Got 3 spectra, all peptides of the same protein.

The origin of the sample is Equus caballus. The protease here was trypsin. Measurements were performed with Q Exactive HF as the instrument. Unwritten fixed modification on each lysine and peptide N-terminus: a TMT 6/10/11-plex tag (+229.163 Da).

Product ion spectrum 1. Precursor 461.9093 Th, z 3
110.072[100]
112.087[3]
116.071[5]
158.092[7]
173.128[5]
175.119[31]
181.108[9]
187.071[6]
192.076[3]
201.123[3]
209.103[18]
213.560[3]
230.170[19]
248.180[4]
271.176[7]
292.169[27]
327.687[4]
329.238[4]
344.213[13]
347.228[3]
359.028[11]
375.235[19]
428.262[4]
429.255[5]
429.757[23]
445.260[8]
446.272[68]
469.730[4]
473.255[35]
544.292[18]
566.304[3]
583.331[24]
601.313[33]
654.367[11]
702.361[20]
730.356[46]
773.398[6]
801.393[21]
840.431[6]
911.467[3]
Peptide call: NEAGEAHASIR, 0.99
Matched peaks:
* 110.07 = imm(H)
* 112.09 = imm(R-NH3)
* 158.09 = y1-NH3
* 173.13 = internal-SI-CO
* 175.12 = y1
* 181.11 = internal-AH-CO
* 187.07 = internal-GE
* 201.12 = internal-SI
* 209.10 = internal-AH
* 230.17 = intact tag
* 271.18 = y2-NH3
* 292.17 = y5^2
* 327.69 = y6^2
* 344.21 = b1
* 375.24 = y3
* 428.26 = y4-H2O
* 445.26 = a2
* 446.27 = y4
* 469.73 = b7^2
* 473.26 = b2
* 544.29 = b3
* 566.30 = y5-NH3
* 583.33 = y5
* 601.31 = b4
* 654.37 = y6
* 702.36 = a5
* 730.36 = b5
* 773.40 = a6
* 801.39 = b6
* 840.43 = y8
* 911.47 = y9

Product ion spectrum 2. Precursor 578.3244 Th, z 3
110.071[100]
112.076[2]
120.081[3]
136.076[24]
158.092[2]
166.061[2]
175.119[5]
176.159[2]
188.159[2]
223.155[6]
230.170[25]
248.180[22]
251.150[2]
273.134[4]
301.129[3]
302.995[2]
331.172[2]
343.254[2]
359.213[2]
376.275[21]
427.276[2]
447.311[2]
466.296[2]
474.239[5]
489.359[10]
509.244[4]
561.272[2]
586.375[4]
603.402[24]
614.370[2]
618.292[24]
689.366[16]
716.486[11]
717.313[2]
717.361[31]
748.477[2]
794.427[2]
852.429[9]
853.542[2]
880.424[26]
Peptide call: EDSGVYHINLK, 0.99
Matched peaks:
* 110.07 = imm(H)
* 136.08 = imm(Y)
* 223.16 = internal-HI-CO
* 230.17 = intact tag
* 251.15 = internal-HI
* 273.13 = internal-YH-CO
* 301.13 = internal-YH
* 359.21 = b1
* 376.28 = y1
* 427.28 = y5^2
* 474.24 = b2
* 489.36 = y2
* 509.24 = b7^2
* 561.27 = b3
* 586.38 = y3-NH3
* 603.40 = y3
* 618.29 = b4
* 689.37 = a5
* 716.49 = y4
* 717.36 = b5
* 852.43 = a6
* 853.54 = y5
* 880.42 = b6

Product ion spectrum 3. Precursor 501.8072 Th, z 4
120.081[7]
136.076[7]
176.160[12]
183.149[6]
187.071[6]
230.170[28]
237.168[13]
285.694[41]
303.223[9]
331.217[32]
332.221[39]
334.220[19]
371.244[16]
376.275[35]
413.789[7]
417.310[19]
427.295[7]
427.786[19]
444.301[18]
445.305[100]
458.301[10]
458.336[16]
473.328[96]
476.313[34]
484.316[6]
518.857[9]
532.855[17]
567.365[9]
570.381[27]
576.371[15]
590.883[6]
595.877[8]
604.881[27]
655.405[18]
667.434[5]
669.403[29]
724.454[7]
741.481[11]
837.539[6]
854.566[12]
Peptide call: LRLEIPISGEPPPK, 0.99
Matched peaks:
* 187.07 = internal-GE
* 230.17 = intact tag
* 237.17 = y2^2
* 285.69 = y3^2
* 334.22 = y4^2
* 371.24 = b4^2
* 376.28 = y1
* 427.79 = b5^2
* 473.33 = y2
* 476.31 = b6^2
* 532.86 = b7^2
* 567.37 = b8-H2O^2
* 570.38 = y3
* 576.37 = b8^2
* 595.88 = b9-H2O^2
* 604.88 = b9^2
* 667.43 = y4
* 669.40 = b10^2
* 724.45 = b4-NH3
* 741.48 = b4
* 837.54 = b5-NH3
* 854.57 = b5

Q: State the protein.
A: Myosin-binding protein C, slow-type (MYBPC1, A0A3Q2L3W6).

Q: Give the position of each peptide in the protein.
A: LRLEIPISGEPPPK (580-593), EDSGVYHINLK (629-639), NEAGEAHASIR (640-650).

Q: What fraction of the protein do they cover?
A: 3% of the sequence (36 out of 1189 residues).